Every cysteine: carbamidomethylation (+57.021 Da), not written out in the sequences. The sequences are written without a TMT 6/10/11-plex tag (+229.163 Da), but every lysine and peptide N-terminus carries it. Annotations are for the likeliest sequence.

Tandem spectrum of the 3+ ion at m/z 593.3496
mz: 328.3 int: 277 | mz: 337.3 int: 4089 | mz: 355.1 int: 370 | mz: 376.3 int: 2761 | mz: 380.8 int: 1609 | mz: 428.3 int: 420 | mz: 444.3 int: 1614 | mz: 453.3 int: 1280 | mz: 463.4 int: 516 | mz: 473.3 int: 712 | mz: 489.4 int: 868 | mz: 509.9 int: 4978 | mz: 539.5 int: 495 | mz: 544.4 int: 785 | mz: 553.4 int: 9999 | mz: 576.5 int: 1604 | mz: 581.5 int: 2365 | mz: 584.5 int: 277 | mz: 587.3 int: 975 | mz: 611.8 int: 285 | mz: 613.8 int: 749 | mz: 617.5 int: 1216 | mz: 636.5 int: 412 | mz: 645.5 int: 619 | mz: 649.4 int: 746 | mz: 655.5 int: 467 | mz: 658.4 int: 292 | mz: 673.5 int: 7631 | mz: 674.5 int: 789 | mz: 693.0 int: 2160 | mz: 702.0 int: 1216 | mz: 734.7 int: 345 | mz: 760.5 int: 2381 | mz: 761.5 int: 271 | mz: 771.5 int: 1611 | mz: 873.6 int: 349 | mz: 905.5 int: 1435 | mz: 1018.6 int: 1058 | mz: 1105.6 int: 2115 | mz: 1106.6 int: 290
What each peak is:
y1 +K 376.3
y2 +L 489.4
y3 +S 576.5
y4 +P 673.5
y4++ 337.3
y5 +S 760.5
y5++ 380.8
y6 +L 873.6
b7 905.5
b7++ 453.3
b8 +L 1018.6
b8++ 509.9
b9 +S 1105.6
b9++ 553.4
b11++ +PS 645.5
b12++ +L 702.0
y4-H2O 655.5
y6-H2O++ 428.3
b7-H2O++ 444.3
b9-H2O++ 544.4
b11-H2O++ 636.5
b12-H2O++ 693.0
prec-H2O+++ 587.3
y4 isotope 674.5
y5 isotope 761.5
b9 isotope 1106.6
Top candidate: SLETSSALSPSLK
Confidence: firm
Runners-up: n/a
Modified residues: only the fixed ones
Precursor mass error: +1.7 ppm
Intensity explained: 84%
Measured neutral mass: 1777.027 Da
Order not fixed by the main ion series: S1-A7

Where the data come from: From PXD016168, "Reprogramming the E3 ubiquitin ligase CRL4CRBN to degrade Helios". Origin (species): Homo sapiens. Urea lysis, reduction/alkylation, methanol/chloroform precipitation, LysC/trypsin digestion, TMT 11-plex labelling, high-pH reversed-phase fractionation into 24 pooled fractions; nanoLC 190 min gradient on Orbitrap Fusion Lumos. Digestion protease: trypsin. How were the spectra acquired? On Orbitrap Fusion Lumos, using CID. Fragments were measured at unit resolution, so match them within 0.5 m/z.